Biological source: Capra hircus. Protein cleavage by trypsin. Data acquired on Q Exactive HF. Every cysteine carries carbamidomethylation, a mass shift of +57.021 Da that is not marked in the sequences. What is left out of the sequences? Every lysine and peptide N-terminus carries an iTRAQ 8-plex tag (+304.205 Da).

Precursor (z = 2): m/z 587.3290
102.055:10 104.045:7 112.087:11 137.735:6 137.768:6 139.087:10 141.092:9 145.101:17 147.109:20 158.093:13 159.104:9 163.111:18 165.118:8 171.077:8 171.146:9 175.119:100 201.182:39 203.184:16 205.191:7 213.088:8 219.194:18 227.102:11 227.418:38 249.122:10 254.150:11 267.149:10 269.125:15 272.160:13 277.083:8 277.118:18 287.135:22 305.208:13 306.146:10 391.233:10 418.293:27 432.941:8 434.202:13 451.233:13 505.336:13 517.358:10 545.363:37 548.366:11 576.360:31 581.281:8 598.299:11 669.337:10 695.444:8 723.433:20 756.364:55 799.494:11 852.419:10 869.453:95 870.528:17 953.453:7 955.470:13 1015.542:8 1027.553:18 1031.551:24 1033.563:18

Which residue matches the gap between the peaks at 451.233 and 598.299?
The observed gap, 147.066, agrees with the residue mass of phenylalanine (F), 147.068.

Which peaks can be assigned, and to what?
102.06 [imm(E)]; 112.09 [imm(R-NH3)]; 158.09 [y1-NH3]; 175.12 [y1]; 287.14 [y2-NH3]; 306.15 [internal-SAF]; 418.29 [b1]; 434.20 [y3-NH3]; 451.23 [y3]; 505.34 [b2]; 548.37 [a3]; 576.36 [b3]; 581.28 [y4-NH3]; 598.30 [y4]; 669.34 [y5]; 695.44 [a4]; 723.43 [b4]; 756.36 [y6]

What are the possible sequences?
LSAFFER
Confidence in the match: 0.95

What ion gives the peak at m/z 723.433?
The signal at m/z 723.433 is annotated b4: the first 4 residues (LSAF), charge 1+.

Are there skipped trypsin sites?
There are none.

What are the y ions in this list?
y1, y3, y4, y5 and y6.